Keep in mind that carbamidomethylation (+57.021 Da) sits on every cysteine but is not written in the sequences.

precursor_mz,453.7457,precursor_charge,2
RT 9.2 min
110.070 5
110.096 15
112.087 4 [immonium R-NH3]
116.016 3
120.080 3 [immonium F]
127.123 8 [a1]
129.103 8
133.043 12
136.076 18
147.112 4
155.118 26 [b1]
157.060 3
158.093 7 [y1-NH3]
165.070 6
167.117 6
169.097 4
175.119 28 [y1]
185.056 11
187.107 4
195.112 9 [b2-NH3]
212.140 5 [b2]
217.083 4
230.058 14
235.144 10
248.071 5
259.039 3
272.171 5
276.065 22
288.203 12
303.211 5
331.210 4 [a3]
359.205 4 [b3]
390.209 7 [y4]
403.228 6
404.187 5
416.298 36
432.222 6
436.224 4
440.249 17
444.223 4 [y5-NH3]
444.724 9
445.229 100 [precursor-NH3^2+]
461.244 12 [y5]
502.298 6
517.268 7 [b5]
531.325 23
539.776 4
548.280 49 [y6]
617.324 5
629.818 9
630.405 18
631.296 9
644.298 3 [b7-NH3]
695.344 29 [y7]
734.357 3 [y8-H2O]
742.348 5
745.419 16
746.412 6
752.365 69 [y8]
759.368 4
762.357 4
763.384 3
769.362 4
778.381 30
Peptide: [+26.0157]-KGFSAGSAR (prob. 0.90)
Calculated monoisotopic mass: 905.4719 Da; Error: +5.4 ppm; Neutral mass: 905.477 Da

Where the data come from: The sample was obtained from Bos taurus. Experimental condition: strain: Holstein; material: rumen epithelium. Protease: trypsin. Acquisition: HCD on Q Exactive HF.